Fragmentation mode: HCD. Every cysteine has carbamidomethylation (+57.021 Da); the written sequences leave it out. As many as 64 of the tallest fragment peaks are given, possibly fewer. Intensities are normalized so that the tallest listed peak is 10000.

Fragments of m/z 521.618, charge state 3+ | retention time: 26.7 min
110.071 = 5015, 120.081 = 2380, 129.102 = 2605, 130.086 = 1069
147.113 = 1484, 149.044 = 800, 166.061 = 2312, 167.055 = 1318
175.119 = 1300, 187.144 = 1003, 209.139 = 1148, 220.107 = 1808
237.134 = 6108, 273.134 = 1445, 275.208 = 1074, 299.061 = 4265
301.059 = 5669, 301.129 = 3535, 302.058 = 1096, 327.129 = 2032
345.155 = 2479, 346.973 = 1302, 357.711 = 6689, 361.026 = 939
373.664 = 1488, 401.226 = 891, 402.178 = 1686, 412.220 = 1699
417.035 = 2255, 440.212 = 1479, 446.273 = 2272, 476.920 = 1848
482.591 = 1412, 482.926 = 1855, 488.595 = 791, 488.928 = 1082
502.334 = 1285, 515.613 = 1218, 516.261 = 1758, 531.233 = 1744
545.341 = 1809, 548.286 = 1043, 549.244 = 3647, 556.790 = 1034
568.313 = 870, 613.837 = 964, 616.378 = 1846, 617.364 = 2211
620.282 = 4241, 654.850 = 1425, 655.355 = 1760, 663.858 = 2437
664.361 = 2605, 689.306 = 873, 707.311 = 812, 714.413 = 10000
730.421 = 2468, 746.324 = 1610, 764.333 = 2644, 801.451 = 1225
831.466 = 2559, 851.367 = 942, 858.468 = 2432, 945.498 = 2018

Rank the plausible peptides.
VHTLSGHTNAVATVR
Conf.: near certain, 99%
Close rivals: none close

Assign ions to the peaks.
  175.119 y1
  446.273 y4
  545.341 y5
  616.378 y6
  730.421 y7
  831.466 y8
  556.790 y11^2
  663.858 y13^2
  488.595 y14^3
  237.134 b2
  548.286 y11-17^2
  654.850 y13-18^2
  209.139 a2
  515.613 parent-18^3
  110.071 immonium H
  488.928 y14^3+i
  655.355 y13-18^2+i
  664.361 y13^2+i